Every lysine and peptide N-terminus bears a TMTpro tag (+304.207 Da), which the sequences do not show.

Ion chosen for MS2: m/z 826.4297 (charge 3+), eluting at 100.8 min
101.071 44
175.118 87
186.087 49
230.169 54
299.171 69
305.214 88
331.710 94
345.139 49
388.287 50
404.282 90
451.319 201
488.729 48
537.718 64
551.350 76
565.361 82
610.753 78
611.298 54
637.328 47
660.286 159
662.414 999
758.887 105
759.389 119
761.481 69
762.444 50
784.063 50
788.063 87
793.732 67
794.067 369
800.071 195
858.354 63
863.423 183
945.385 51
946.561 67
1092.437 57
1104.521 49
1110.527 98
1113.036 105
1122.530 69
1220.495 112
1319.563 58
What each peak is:
451.319: y1 +K
565.361: y2 +N
662.414: y3 +P
331.710: y3²⁺
761.481: y4 +V
946.561: y6 +GQ
1092.437: b7
1220.495: b8 +Q
1319.563: b9 +V
858.354: b5-H2O
945.385: b6-H2O
1122.530: b8-H3PO4
186.087: int. GQ
299.171: int. LGQ
345.139: int. SEQ
101.071: immonium Q
305.214: whole tag
Candidates, best first:
#1 TS(+79.97)ESSSEQVVLGQVPNK: 35%
#2 TSES(+79.97)SSEQVVLGQVPNK: 30%
#3 T(+79.97)SESSSEQVVLGQVPNK: 15%
#4 TSESS(+79.97)SEQVVLGQVPNK: 10%
Neutral mass: 2476.267 Da

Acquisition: Experimental condition: fraction: 1. Protease: trypsin. How were the ions fragmented? By HCD.